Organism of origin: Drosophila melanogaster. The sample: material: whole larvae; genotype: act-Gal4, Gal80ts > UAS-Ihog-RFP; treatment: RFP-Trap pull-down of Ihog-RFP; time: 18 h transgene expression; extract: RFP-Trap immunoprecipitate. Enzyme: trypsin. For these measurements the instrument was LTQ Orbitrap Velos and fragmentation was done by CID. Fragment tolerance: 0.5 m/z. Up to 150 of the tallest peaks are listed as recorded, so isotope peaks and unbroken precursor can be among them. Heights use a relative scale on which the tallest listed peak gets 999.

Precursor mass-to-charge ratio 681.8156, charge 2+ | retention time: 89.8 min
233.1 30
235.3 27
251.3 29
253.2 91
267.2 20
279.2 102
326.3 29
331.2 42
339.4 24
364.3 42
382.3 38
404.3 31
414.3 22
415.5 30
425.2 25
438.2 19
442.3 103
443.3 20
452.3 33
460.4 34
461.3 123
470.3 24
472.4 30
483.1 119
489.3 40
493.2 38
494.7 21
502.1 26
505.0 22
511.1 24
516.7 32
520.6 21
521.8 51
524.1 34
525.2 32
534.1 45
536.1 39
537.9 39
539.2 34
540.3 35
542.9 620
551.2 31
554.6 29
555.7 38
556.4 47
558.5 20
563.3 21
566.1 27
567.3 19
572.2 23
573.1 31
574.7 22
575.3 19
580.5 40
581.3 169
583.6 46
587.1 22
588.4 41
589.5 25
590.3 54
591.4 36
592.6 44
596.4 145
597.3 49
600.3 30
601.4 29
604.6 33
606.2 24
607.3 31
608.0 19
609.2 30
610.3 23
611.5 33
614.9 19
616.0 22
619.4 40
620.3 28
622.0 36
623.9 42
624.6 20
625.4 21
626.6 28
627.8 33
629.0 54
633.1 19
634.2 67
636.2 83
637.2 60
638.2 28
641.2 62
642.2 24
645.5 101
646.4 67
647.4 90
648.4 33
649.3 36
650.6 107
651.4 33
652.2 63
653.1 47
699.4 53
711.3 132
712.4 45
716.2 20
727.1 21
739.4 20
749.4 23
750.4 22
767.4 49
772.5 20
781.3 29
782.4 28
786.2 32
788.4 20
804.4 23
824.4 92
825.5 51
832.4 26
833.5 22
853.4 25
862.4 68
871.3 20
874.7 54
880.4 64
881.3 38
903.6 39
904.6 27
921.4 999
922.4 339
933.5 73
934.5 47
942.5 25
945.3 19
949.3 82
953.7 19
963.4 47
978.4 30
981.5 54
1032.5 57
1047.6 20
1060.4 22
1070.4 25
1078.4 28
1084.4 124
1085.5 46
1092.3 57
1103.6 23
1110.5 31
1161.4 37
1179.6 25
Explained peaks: 253.2 (y2 +PH), 382.3 (y3 +E), 483.1 (y4 +T), 596.4 (y5 +L), 711.3 (y6 +D), 824.4 (y7 +L), 921.4 (y8 +P), 461.3 (y8^2+), 1084.4 (y9 +Y), 542.9 (y9^2+), 279.2 (b2 +YD), 442.3 (b3 +Y), 539.2 (b4 +P), 652.2 (b5 +L), 767.4 (b6 +D), 880.4 (b7 +L), 981.5 (b8 +T), 1110.5 (b9 +E), 862.4 (b7-H2O), 963.4 (b8-H2O), 443.3 (b3 iso1), 597.3 (y5 iso1), 712.4 (y6 iso1), 825.5 (y7 iso1), 881.3 (b7 iso1), 922.4 (y8 iso1), 1085.5 (y9 iso1)
Peptide candidates:
#1 YDYPLDLTEPH	99%
Modified residues: none
Formula: C63H87N13O21
Intensity explained: 46%
Backbone bonds with an ion: 8 of 10
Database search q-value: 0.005
Measured neutral mass: 1361.617 Da